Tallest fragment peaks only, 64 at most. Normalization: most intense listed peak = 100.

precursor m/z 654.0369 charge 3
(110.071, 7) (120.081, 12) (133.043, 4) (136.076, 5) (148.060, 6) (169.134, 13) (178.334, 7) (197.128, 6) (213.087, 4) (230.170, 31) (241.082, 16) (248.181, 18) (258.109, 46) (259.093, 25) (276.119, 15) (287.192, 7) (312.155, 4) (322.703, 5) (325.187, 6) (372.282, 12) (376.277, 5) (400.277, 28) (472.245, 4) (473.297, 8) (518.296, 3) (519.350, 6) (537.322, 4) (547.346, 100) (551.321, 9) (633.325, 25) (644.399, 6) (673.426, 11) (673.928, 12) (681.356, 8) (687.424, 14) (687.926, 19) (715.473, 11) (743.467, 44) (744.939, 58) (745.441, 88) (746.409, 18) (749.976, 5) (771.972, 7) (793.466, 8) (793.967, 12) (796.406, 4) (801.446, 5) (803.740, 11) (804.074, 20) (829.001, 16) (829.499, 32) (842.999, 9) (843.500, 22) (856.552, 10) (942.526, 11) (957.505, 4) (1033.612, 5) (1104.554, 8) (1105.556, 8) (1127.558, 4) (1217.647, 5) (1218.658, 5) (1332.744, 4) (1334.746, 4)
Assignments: [(547.346, "b(3)"), (745.441, "b(9)^2 isotope"), (744.939, "b(9)^2"), (258.109, "y(2)-H2O"), (743.467, "b(5)"), (230.170, "whole tag"), (400.277, "b(2)"), (259.093, "y(2)-NH3"), (633.325, "int(C(cam)K(tmt)D)"), (687.926, "b(8)^2 isotope"), (746.409, "int(LC(cam)K(tmt)D)"), (276.119, "y(2)"), (687.424, "b(8)^2"), (169.134, "int(PV-CO)"), (120.081, "immonium F"), (793.967, "b(10)^2 isotope"), (372.282, "a(2)"), (715.473, "a(5)"), (942.526, "int(PVLC(cam)K(tmt)D)"), (856.552, "b(6)"), (842.999, "b(11)^2"), (473.297, "int(K(tmt)D)"), (1105.556, "y(7) isotope"), (793.466, "b(10)^2"), (1104.554, "y(7)"), (287.192, "b(1)"), (519.350, "a(3)"), (148.060, "y(1)"), (325.187, "int(PVQ)"), (644.399, "b(4)"), (197.128, "int(PV)"), (1218.658, "y(8) isotope"), (1217.647, "y(8)"), (472.245, "y(4)"), (213.087, "int(DP)"), (133.043, "immonium C(cam)"), (312.155, "int(DPV)"), (518.296, "int(C(cam)K(tmt))")]
Peptide: (tmt)-GIFPVLC(cam)K(tmt)DPVQE (0.99)
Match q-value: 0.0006 | Observed mass: 1959.089 Da | Termini: one end was not made by the enzyme | Residues the ladder does not order: C7-K8

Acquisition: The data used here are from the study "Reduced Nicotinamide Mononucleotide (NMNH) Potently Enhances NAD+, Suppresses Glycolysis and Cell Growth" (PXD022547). The sample originates from Homo sapiens. For digestion, trypsin was used. Mass spectrometer: Orbitrap Fusion Lumos. Fragmentation method: HCD.